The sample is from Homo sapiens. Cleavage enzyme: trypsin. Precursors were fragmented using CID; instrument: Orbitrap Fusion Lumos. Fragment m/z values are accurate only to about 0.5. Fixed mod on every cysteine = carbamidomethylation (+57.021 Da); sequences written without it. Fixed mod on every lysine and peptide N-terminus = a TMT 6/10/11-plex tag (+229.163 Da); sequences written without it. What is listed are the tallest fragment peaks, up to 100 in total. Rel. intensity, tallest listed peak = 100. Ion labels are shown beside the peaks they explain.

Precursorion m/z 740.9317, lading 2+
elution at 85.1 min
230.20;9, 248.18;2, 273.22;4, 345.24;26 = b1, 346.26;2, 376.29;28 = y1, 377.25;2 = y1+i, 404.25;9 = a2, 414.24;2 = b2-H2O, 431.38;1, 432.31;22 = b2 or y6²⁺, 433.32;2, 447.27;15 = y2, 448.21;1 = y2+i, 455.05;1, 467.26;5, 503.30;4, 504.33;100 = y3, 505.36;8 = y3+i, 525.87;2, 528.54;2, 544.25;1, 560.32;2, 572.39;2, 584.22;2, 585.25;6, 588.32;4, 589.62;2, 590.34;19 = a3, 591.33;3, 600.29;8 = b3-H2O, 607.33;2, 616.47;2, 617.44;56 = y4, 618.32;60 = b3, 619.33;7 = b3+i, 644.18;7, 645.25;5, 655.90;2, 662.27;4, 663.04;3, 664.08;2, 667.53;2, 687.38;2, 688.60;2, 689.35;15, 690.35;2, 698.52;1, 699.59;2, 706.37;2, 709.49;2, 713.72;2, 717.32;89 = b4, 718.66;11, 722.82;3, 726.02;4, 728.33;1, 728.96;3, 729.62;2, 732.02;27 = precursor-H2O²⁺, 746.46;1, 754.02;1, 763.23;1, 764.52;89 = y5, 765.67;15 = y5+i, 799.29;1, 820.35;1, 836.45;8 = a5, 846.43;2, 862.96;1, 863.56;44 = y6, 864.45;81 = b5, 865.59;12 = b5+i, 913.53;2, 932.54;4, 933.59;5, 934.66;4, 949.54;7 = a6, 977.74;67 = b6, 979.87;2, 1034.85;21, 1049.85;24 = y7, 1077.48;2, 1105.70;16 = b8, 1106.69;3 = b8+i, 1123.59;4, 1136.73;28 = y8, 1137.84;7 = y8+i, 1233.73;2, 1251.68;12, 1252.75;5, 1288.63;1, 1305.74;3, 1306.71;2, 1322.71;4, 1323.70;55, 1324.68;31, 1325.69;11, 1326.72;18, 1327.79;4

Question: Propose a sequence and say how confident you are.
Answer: DSWVFIGAK
Estimated confidence: 99%
Runners-up: n/a

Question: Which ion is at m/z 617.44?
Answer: Ion: y4. m/z: 617.44. Corresponds to the last 4 residues (IGAK), charge 1+.

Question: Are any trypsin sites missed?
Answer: The peptide contains none.

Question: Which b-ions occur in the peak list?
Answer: b1, b3, b4, b5, b6 and b8.

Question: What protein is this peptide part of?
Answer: Protein FAM3D (FAM3D, Q96BQ1), residues 177 to 185.